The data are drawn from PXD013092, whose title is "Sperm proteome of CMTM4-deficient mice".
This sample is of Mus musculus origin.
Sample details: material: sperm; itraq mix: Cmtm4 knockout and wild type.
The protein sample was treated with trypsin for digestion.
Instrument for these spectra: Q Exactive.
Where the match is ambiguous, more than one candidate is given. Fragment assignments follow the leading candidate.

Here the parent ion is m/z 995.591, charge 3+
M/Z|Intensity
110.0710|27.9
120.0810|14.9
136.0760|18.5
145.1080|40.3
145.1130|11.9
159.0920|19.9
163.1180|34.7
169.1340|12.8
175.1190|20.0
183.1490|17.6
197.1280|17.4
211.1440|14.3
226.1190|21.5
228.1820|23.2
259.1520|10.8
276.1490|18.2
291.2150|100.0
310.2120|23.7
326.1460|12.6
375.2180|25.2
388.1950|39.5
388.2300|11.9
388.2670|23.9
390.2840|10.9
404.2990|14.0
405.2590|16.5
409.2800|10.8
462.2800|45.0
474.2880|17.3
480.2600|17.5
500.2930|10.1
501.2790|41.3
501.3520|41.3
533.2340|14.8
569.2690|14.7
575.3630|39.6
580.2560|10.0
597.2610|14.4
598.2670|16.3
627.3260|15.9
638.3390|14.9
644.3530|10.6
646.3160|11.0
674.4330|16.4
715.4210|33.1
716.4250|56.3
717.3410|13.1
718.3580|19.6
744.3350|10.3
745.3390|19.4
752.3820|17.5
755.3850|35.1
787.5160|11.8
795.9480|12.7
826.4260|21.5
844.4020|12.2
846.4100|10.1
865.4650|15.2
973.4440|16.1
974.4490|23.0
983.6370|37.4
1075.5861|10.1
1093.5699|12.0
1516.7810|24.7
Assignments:
Imm-H	110.0710
tag ion	145.1080
b1	259.1520
y1	291.2150
internal IPV	310.2120
b2	388.1950
y2-NH3	388.2300
y2	405.2590
internal PVLV	409.2800
y3	462.2800
b3	501.2790
y4	575.3630
b4	638.3390
y5	674.4330
b5	752.3820
y6	787.5160
b11²⁺	795.9480
b6	865.4650
y8	983.6370
b8	1093.5699
Suggested sequence: [iTRAQ4plex]-NELHNLLDK[iTRAQ4plex]PQLQGIPVLVLGNK[iTRAQ4plex] - secure, 99%
Mods: an iTRAQ 4-plex tag on the N-terminus, an iTRAQ 4-plex tag on K9 and an iTRAQ 4-plex tag on K23
Molecular formula: C127[13C]9H230N35[15N]3O36
Calculated mass: 2983.7548 Da
Intensity explained: 40%
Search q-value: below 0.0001
Measured neutral mass: 2983.751 Da
Stretches of unproven order: L7-D8, K9-Q11, L12-I15, P16-V17